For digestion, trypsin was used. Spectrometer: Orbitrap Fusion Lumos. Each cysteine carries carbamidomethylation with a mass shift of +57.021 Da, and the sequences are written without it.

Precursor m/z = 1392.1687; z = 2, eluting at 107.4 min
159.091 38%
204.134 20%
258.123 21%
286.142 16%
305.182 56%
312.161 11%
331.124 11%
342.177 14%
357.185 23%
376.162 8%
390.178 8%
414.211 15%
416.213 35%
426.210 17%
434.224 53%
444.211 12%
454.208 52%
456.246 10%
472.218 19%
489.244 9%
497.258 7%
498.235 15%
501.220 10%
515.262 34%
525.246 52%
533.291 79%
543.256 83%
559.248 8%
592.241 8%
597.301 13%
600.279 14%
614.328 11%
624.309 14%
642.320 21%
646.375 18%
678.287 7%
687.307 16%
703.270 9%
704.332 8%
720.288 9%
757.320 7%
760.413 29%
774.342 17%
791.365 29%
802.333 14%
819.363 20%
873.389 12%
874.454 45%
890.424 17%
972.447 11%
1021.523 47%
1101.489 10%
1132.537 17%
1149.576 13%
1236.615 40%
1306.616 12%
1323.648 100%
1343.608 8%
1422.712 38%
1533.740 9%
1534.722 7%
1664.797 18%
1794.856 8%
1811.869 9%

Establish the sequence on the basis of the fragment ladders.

Precursor m/z 1392.1687, charge 2+, neutral mass 2782.323 Da.

Starting from water plus a proton (19.018), the y series reads from the C-terminus:
y2 204.134: +185.116 = a gap that may be G + K (this step gives no order)
y3 305.182: +101.048 = T
y4 434.224: +129.042 = E
y5 533.291: +99.067 = V
y6 646.375: +113.084 = L/I
y7 760.413: +114.038 = N
y8 874.454: +114.041 = N
y9 1021.523: +147.069 = F
y10 1149.576: +128.053 = Q
y11 1236.615: +87.039 = S
y12 1323.648: +87.033 = S
y13 1422.712: +99.064 = V
y15 1664.797: +242.085 = a gap that may be N + Q (this step gives no order)
y16 1811.869: +147.072 = F
MH+ minus the last y ion: 971.46 = an unread stretch

Start at 1.007 (a proton) and follow the b series from the N-terminus:
b? 286.142: +285.135 = a gap that may be E + R, or V + W (this step gives no order)
b? 472.218: +186.076 = W
b? 543.256: +71.038 = A
b? 642.320: +99.064 = V
b? 972.447: +330.127 = an unread stretch

What the steps support is [285.135 Da]WAV[330.127 Da]F[242.085 Da]VSSQFNNLVET[185.116 Da]; they leave the rest open. L stands for leucine or isoleucine, which have the same mass.

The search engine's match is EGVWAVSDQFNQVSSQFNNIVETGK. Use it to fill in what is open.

EGV accounts for the 285.135 gap (calc. 285.132).
SDQ accounts for the 330.127 gap (calc. 330.118).
NQ accounts for the 242.085 gap (calc. 242.102).
GK accounts for the 185.116 gap (calc. 185.116).
Total: 2782.320 Da calculated, 2782.323 Da from the precursor.

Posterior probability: 0.99
Assigned peaks:
- 159.09: immonium W
- 204.13: y2
- 258.12: int. WA
- 286.14: b3
- 305.18: y3
- 331.12: int. SDQ
- 342.18: int. NQV
- 376.16: int. FNN
- 390.18: int. QFN
- 414.21: int. GVWA
- 416.21: y4-H2O
- 434.22: y4
- 454.21: b4-H2O
- 456.25: int. NIVE
- 472.22: b4
- 489.24: int. FNQV
- 515.26: a5
- 525.25: b5-H2O
- 533.29: y5
- 543.26: b5
- 614.33: a6
- 624.31: b6-H2O
- 642.32: b6
- 646.38: y6
- 760.41: y7
- 874.45: y8
- 972.45: b9
- 1021.52: y9
- 1101.49: b10-H2O
- 1149.58: y10
- 1236.62: y11
- 1306.62: y12-NH3
- 1323.65: y12
- 1343.61: b12-H2O
- 1422.71: y13
- 1533.74: y14-NH3
- 1664.80: y15
- 1794.86: y16-NH3
- 1811.87: y16